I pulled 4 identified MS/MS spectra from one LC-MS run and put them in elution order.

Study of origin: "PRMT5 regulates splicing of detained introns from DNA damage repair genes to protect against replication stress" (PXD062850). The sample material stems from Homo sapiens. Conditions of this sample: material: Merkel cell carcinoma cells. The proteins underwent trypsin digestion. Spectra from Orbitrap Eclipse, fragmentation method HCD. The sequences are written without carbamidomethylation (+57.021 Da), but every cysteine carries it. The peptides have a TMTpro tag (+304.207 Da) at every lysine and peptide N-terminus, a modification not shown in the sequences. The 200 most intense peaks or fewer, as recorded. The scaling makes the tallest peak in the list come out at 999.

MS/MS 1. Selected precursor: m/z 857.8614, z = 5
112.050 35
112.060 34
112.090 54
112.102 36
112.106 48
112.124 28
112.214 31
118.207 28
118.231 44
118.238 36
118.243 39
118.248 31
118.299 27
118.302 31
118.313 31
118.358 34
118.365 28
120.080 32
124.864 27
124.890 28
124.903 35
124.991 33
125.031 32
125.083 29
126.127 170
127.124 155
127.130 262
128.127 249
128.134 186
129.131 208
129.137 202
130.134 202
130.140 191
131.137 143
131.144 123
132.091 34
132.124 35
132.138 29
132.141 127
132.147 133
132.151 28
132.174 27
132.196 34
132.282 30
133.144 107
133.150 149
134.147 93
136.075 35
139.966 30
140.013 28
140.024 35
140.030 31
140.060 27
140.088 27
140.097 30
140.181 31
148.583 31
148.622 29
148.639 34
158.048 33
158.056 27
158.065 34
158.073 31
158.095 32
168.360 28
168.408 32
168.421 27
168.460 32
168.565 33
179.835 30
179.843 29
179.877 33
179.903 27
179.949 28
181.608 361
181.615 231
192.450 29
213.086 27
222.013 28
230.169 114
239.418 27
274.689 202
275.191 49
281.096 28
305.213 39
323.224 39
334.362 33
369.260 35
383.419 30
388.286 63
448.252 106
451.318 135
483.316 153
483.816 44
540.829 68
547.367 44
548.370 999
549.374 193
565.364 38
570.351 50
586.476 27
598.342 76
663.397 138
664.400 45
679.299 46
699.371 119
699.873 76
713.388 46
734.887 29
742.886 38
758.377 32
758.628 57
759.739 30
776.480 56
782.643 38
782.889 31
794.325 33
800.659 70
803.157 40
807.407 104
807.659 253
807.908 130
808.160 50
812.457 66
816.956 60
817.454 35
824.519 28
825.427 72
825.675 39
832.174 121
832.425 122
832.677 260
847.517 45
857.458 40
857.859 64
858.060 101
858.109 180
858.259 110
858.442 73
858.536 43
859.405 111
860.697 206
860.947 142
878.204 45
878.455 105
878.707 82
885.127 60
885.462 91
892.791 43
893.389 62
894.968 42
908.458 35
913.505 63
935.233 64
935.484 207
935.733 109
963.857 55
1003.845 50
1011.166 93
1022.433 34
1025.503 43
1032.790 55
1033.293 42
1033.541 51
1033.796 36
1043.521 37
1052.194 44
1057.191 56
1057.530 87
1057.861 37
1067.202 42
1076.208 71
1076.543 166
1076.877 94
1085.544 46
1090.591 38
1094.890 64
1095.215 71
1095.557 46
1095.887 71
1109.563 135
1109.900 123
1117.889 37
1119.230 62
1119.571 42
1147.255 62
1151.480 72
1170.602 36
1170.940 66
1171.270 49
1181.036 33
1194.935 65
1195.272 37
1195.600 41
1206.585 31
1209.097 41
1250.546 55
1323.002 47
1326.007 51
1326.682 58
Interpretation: KLDDDSDSPSFFEEKPEEPVVLALDPK + a sodium ion in place of a proton (+21.982 Da) (site open)
ID confidence: probable, 90%
Protein's organism: Homo sapiens
Annotated peaks: y2 548.37, reporter 127.13, reporter 128.13, reporter 129.13, reporter 129.14, y2++ 274.69, reporter 130.13, y2 isotope 549.37, reporter 130.14, reporter 128.13, reporter 126.13, b20+++ isotope 1076.54, reporter 127.12, b3++ 483.32, reporter 133.15, reporter 131.14, y3 663.40, y1 451.32, reporter 132.15, reporter 132.14, reporter 131.14, b7++ 699.37, p^5 2nd isotope 858.26, reporter 133.14, p^5 isotope 858.06, b20+++ 2nd isotope 1076.88, reporter 134.15, b15+++ isotope 885.46, b5++ 598.34, b7++ isotope 699.87, b20+++ 1076.21, b4++ 540.83, b23+++ isotope 1170.94, p^5 857.86, b15+++ 885.13, y12++ 816.96, y4 776.48, y2++ isotope 275.19, b23+++ 2nd isotope 1171.27, y5 847.52, y3 isotope 664.40, b3++ isotope 483.82, whole tag 305.21, b8++ 742.89, b23+++ 1170.60, y12++ isotope 817.45, b1++ 369.26, b11++ 908.46, imm F 120.08, reporter 132.14, reporter 132.15

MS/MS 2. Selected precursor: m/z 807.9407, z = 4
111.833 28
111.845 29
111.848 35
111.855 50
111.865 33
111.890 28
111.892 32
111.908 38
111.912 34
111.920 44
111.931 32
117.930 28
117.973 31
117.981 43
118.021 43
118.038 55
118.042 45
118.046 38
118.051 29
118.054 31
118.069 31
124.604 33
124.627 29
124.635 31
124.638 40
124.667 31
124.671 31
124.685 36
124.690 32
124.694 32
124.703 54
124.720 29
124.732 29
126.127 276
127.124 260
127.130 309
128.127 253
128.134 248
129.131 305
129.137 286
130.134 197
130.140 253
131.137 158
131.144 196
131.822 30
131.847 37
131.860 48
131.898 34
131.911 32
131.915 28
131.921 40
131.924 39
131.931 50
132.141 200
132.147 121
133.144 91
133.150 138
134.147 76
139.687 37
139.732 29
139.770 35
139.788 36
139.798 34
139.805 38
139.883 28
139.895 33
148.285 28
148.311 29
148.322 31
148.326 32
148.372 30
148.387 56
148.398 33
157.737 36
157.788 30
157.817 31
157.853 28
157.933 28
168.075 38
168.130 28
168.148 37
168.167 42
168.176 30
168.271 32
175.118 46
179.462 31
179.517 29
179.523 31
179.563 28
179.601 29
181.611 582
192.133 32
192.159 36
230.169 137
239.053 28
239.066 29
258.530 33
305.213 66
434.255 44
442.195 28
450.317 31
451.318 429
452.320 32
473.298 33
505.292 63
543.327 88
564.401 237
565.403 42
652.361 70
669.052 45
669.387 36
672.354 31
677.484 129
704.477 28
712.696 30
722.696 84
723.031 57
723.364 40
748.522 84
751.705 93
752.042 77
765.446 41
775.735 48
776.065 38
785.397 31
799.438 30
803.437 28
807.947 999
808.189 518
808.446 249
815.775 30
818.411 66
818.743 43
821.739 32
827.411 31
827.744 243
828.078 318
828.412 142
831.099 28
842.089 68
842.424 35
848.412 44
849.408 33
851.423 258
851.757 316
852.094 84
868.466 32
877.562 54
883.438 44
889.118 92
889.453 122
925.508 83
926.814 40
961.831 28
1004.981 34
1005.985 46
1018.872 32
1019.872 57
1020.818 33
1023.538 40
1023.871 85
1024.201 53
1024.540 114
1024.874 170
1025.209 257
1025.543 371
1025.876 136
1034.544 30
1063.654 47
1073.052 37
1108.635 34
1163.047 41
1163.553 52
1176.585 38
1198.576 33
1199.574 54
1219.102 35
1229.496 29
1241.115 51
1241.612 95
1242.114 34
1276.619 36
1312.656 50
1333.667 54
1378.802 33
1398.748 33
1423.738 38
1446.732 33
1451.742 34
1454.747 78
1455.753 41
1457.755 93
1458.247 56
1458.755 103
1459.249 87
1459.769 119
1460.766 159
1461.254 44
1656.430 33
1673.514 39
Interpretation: EAFLNTEDKGDSLDSVEALIK, carrying a sodium ion in place of a proton (+21.982 Da) at an undetermined site
ID confidence: probable, 90%
Protein's organism: Homo sapiens
Annotated peaks: y1 451.32, reporter 127.13, reporter 129.13, reporter 129.14, reporter 126.13, reporter 127.12, reporter 130.14, reporter 128.13, reporter 128.13, y2 564.40, reporter 132.14, reporter 130.13, reporter 131.14, reporter 131.14, reporter 133.15, y3 677.48, reporter 132.15, b17++ isotope 1241.61, reporter 133.14, y4 748.52, reporter 134.15, b3 652.36, whole tag 305.21, b2 505.29, y5 877.56, b17++ 1241.12, y7 1063.65, b1 434.26, y2 isotope 565.40, b4 765.45, b16++ 1176.59, b18++ 1276.62, b17++ 2nd isotope 1242.11, y10 1378.80, y1 isotope 452.32, b10++ 868.47, p-H2O++++ 803.44

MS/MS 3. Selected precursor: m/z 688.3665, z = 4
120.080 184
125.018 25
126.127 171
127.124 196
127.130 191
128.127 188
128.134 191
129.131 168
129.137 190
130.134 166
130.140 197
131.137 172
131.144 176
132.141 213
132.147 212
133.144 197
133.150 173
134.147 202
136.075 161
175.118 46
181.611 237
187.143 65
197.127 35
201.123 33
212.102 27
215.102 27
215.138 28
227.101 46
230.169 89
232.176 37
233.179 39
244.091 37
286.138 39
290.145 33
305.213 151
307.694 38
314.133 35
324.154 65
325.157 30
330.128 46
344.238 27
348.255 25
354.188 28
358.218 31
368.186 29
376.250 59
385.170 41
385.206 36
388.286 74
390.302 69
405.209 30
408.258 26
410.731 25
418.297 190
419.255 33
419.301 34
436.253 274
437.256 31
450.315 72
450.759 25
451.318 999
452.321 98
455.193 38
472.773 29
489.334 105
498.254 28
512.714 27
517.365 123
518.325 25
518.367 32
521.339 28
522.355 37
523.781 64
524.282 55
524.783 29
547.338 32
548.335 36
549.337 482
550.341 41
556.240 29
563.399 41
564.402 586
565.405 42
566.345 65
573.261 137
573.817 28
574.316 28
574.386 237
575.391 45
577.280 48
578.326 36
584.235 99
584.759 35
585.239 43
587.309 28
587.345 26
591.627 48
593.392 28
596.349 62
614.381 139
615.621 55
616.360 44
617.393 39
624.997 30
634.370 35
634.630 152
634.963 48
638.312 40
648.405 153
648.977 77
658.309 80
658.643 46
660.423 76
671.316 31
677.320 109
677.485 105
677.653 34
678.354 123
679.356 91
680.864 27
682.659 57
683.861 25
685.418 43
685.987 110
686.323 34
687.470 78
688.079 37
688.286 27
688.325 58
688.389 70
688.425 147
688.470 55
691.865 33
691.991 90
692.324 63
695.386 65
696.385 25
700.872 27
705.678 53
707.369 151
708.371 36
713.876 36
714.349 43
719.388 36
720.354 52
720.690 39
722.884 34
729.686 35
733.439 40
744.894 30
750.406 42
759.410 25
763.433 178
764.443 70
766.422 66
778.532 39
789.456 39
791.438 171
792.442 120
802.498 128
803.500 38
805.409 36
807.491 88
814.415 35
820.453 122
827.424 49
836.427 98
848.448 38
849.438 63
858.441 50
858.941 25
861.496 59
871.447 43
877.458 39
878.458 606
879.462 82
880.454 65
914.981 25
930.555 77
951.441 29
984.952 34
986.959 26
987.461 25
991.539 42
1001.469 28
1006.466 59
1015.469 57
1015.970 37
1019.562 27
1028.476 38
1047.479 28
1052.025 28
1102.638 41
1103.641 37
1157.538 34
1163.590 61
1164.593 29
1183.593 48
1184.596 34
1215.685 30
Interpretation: MLVDDIGDVTITNDGATILK plus a potassium ion in place of a proton (+37.956 Da), site not determined
ID confidence: probable, 90%
Protein's organism: Homo sapiens
Annotated peaks: y1 451.32, b5 878.46, y2 564.40, b2 549.34, b1 436.25, reporter 132.14, reporter 132.15, reporter 134.15, reporter 130.14, reporter 133.14, reporter 127.12, reporter 127.13, reporter 128.13, reporter 129.14, reporter 128.13, b4 763.43, reporter 131.14, reporter 133.15, reporter 131.14, reporter 126.13, reporter 129.13, reporter 130.13, b3 648.41, whole tag 305.21, y3 677.49, y1 isotope 452.32, b5 isotope 879.46, b4 isotope 764.44, y14++ 880.45, b8 1163.59, int(VDD) 330.13, y14-H2O++ 871.45, y2 isotope 565.41, b6 991.54, b2 isotope 550.34, y4 778.53, int(DIG) 286.14, int(IGDV) 385.21, b1 isotope 437.26, y11++ 744.89, b8 isotope 1164.59, y8++ 587.31, a2 521.34, y17++ 1052.03, a1 408.26, p-H2O++++ 683.86

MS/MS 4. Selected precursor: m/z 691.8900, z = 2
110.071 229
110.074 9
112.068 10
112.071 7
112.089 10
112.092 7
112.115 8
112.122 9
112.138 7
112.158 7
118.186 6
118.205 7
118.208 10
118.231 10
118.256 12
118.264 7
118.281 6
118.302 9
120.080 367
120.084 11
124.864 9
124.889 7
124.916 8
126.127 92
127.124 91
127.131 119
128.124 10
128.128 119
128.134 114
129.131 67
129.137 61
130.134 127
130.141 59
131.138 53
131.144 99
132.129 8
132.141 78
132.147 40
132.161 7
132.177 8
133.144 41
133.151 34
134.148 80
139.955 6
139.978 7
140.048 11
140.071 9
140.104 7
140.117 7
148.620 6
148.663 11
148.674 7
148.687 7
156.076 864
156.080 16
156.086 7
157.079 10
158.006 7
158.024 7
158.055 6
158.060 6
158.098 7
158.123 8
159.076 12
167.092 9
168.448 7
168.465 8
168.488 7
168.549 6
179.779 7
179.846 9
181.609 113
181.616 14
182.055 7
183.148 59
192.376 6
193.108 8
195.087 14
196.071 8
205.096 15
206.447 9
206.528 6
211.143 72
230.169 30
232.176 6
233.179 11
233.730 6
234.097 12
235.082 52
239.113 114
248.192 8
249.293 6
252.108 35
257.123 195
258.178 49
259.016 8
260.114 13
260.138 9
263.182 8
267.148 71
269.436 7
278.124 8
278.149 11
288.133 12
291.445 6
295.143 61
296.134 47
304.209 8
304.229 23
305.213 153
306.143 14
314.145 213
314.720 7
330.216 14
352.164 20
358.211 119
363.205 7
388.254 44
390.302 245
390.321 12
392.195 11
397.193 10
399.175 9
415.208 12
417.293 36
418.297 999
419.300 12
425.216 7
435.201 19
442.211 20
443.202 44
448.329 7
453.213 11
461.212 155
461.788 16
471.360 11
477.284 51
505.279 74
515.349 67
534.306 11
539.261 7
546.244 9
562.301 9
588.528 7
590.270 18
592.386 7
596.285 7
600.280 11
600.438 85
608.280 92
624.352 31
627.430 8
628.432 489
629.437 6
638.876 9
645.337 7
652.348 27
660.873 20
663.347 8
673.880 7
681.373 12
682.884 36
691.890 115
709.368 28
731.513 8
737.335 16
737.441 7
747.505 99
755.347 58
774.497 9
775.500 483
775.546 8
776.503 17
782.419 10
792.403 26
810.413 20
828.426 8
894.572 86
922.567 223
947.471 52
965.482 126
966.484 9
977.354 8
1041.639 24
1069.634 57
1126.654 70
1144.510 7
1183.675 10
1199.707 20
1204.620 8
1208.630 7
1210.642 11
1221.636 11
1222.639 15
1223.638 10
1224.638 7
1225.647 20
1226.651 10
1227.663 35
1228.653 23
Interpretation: LPIFFFGTH
ID confidence: secure, 99%
Chemical formula: C64[13C]7H100N12[15N]2O14
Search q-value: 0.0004
Protein's organism: Homo sapiens
Cleavage: one end was not made by the enzyme
Annotated peaks: b1 418.30, y1 156.08, b3 628.43, b4 775.50, imm F 120.08, a1 390.30, imm H 110.07, b5 922.57, y3 314.15, y2 257.12, y4 461.21, whole tag 305.21, reporter 130.13, y8 965.48, int(PIF) 358.21, reporter 127.13, reporter 128.13, p++ 691.89, reporter 128.13, y2-H2O 239.11, reporter 131.14, a4 747.51, reporter 126.13, y5 608.28, reporter 127.12, a5 894.57, a3 600.44, reporter 134.15, reporter 132.14, int(PIFF) 505.28, int(PI) 211.14, int(FF-CO) 267.15, b7 1126.65, b2 515.35, reporter 129.13, reporter 129.14, int(FF) 295.14, int(PI-CO) 183.15, reporter 130.14, y6 755.35, b6 1069.63, reporter 131.14, y8-H2O 947.47, y3-H2O 296.13, y4-H2O 443.20, reporter 133.14, reporter 132.15, p-H2O++ 682.88, reporter 133.15, int(PIFFFG) 709.37, int(PIFFF) 652.35, a6 1041.64, int(FFF) 442.21, int(FFG) 352.16, y5-H2O 590.27, b4 isotope 776.50, y6-H2O 737.34, int(FG) 205.10, int(FGT) 306.14, int(GT) 159.08, b1 isotope 419.30, int(FGT-H2O) 288.13, int(FFGT) 453.21, reporter 128.12, y1 isotope 157.08, y8 isotope 966.48, b3 isotope 629.44